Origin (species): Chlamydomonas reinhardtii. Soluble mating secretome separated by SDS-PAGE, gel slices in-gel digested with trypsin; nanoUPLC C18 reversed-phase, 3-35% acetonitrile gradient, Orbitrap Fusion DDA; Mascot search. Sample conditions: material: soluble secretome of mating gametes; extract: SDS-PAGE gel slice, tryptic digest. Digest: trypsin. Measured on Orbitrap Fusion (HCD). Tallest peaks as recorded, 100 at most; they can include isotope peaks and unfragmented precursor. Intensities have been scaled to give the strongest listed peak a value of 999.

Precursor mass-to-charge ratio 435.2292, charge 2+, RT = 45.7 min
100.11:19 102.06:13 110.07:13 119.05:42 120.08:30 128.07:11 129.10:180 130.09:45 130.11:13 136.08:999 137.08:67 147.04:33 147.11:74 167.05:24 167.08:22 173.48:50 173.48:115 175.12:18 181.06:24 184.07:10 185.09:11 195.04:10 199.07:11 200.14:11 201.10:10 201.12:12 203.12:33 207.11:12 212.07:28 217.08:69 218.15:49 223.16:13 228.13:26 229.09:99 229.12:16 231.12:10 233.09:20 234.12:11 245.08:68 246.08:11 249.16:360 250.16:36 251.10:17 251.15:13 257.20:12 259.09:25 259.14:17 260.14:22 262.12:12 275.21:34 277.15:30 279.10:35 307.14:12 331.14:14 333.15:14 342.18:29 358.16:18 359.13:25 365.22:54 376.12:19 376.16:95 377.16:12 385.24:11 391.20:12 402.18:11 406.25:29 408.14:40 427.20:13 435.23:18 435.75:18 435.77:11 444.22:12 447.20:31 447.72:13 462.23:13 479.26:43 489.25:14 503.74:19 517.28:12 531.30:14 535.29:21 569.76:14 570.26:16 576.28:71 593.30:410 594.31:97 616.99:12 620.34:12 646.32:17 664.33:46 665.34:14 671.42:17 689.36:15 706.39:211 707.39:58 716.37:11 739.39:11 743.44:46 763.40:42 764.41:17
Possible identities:
#1 YLNNFAK, 0.99
Modifications: none | Calculated monoisotopic mass: 868.4443 Da | Precursor error: -0.5 ppm | Intensity explained: 69% | Bonds covered: 6 of 6 | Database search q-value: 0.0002
Peak identities: 136.08: Imm-Y, 593.30: y5, 249.16: a2, 706.39: y6, 129.10: y1-H2O, 229.09: int(NN), 594.31: y5+i, 376.16: int(NNF), 147.11: y1, 576.28: y5-NH3, 137.08: Imm-Y+i, 707.39: y6+i, 365.22: y3, 218.15: y2, 130.09: y1-NH3, 479.26: y4, 250.16: a2+i, 447.20: int(NNFA), 277.15: b2, 120.08: Imm-F, 342.18: int(LNN), 228.13: int(LN), 435.23: prec(2+), 259.14: b2-H2O, 689.36: y6-NH3, 333.15: int(NFA), 489.25: int(LNNF), 462.23: y4-NH3, 130.11: y1-H2O+i, 262.12: int(NF), 377.16: int(NNF)+i, 391.20: b3, 201.12: y2-NH3, 200.14: y2-H2O, 234.12: int(NF-CO), 201.10: int(NN-CO)
Another precursor seems to contribute: YDEMVEEMKK, 3+, precursor 434.53. Ions: 275.21: y2, 279.10: b2, 406.25: y3, 408.14: b3, 535.29: y4, 664.33: y5, 763.40: y6